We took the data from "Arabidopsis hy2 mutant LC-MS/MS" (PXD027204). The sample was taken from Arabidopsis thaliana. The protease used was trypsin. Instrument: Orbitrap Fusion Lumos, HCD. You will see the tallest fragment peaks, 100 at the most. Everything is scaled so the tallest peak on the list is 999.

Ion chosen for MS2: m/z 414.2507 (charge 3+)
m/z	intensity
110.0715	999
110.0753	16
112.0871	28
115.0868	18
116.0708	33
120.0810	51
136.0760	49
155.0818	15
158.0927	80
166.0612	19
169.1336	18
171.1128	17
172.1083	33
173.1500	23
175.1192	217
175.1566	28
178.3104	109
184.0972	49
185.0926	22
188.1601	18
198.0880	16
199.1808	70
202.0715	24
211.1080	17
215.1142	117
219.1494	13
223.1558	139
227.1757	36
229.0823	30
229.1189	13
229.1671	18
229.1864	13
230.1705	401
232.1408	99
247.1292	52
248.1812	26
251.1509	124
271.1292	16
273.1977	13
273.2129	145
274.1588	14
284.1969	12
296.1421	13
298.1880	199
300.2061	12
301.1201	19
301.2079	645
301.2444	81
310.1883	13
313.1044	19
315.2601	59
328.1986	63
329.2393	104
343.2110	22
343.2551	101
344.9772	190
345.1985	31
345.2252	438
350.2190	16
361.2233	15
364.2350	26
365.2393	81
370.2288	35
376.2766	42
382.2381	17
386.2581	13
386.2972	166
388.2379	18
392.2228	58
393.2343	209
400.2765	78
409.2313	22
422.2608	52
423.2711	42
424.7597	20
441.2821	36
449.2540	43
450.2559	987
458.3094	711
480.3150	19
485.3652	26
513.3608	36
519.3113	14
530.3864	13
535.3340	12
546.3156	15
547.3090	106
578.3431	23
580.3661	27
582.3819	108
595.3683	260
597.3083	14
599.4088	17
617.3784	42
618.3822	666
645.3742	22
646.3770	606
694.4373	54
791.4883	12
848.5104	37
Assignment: (tmt)-YGPVHLLGR 99%
Elemental formula: C55[13C]4H94N15[15N]O13
Calculated mass: 1239.7291 Da
Precursor mass error: +1.0 ppm
Observed mass: 1239.730 Da
Explained peaks:
110.0715 → Imm-H
112.0871 → Imm-R-NH3
136.0760 → Imm-Y
155.0818 → int. GP
158.0927 → y1-NH3
171.1128 → int. LG
175.1192 → y1
199.1808 → int. LL-CO
215.1142 → y2-NH3
223.1558 → int. HL-CO
227.1757 → int. LL
230.1705 → cleaved tag
232.1408 → y2
251.1509 → int. HL
284.1969 → int. LLG
298.1880 → y5++
328.1986 → y3-NH3
345.2252 → y3
350.2190 → int. VHL
364.2350 → int. HLL
365.2393 → a1
392.2228 → b5++
393.2343 → b1
422.2608 → a2
424.7597 → y8++
441.2821 → y4-NH3
450.2559 → b2
458.3094 → y4
519.3113 → a3
547.3090 → b3
578.3431 → y5-NH3
595.3683 → y5
617.3784 → int. PVHLLG
618.3822 → a4
646.3770 → b4
694.4373 → y6
791.4883 → y7
848.5104 → y8